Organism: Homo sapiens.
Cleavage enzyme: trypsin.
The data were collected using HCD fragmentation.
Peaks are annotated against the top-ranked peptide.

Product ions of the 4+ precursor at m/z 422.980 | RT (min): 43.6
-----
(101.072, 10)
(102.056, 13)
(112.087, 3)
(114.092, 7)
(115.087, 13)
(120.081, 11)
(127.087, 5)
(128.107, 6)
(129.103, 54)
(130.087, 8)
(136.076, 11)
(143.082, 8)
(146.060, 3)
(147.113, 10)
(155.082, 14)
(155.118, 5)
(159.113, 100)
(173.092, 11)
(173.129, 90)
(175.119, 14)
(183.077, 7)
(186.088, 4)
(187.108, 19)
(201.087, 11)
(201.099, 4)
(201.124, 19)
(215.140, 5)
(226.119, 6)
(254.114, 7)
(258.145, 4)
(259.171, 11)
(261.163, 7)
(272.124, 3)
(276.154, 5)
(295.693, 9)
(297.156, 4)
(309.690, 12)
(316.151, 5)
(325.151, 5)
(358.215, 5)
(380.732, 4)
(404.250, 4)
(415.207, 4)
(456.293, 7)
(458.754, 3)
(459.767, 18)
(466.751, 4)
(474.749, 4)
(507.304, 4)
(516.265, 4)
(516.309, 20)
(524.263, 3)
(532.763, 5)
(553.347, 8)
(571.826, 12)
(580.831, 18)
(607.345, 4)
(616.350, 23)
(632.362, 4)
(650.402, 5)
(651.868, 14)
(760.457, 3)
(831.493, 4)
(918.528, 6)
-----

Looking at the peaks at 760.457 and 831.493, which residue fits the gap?
Spacing 71.036 -> alanine (A), residue mass 71.037.

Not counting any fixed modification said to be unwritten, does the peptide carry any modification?
No, there is none to report.

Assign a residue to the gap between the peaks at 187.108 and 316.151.
Taking the difference yields 129.043, in agreement with glutamate (E), residue mass 129.043.

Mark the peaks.
147.113: y_1 +K; 276.154: y_2 +E; 404.250: y_3 +K; 259.171: y_4++ +L; 632.362: y_5 +D; 760.457: y_6 +K; 380.732: y_6++; 831.493: y_7 +A; 918.528: y_8 +S; 459.767: y_8++; 516.309: y_9++ +L; 580.831: y_10++ +E; 616.350: y_11++ +A; 651.868: y_12++ +A; 187.108: b_2 +SV; 316.151: b_3 +E; 129.103: y_1-H2O; 130.087: y_1-NH3; 258.145: y_2-H2O; 507.304: y_9-H2O++; 571.826: y_10-H2O++; 607.345: y_11-H2O++; 159.113: a_2; 115.087: AA-CO internal; 143.082: AA internal; 173.092: EA-CO internal; 173.129: LS-CO internal; 183.077: EA-H2O internal; 201.087: EA internal; 201.124: LS internal; 254.114: EAA-H2O internal; 272.124: EAA internal; 102.056: imm(E)

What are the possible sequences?
SVEAAAELSAKDLKEK [probable]

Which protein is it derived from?
Parathymosin (PTMS, P20962), residues 5 to 20.

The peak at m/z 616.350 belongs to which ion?
m/z: 616.350 | Ion: y_11++ | Description: the last 11 residues (AELSAKDLKEK), charge 2+